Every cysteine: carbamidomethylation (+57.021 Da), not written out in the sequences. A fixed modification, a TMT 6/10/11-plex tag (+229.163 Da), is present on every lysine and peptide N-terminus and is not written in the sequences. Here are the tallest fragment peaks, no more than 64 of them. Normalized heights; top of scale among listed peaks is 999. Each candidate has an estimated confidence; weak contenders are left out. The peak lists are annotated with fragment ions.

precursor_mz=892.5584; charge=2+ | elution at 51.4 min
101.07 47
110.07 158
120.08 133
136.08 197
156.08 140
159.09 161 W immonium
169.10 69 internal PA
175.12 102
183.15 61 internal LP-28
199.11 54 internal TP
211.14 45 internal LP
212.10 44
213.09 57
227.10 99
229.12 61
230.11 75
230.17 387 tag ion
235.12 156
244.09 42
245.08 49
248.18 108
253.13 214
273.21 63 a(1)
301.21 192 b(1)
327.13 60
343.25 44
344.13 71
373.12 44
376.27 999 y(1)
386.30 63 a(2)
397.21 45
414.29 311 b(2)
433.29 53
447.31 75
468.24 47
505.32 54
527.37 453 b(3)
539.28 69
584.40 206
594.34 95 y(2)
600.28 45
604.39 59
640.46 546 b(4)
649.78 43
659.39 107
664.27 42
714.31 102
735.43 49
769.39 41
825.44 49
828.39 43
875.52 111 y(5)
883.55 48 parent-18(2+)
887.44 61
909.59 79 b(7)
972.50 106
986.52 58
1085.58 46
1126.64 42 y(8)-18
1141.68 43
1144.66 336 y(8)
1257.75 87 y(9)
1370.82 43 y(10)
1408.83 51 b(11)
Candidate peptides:
* AIILPATPAIW(diox)K | 0.90
Mods: dioxidation on W11 | Elemental formula: C80[13C]8H144N16[15N]2O20 | Theoretical neutral mass: 1783.1013 Da | Intensity explained: 56% | Cleavages seen: 7 of 11 | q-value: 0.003 | Protein match: 3-isopropylmalate dehydratase large subunit (leuC, A0A6P1ZH56) | Protein's organism: Oceanidesulfovibrio marinus | Measured neutral mass: 1783.102 Da | Stretches of unproven order: P5-T7, P8-I10

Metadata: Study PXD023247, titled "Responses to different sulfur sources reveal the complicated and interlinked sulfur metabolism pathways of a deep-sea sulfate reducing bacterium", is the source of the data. The sample comes from Oceanidesulfovibrio marinus. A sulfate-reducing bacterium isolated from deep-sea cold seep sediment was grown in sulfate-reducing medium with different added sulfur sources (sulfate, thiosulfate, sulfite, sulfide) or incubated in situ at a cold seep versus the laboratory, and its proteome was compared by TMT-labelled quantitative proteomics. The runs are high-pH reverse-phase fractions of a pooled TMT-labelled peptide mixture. Sample details: run type: fraction series; strain: CS1; material: cells. Enzymatic digestion was performed using trypsin. Spectra were acquired by HCD fragmentation; the instrument was Q Exactive Plus.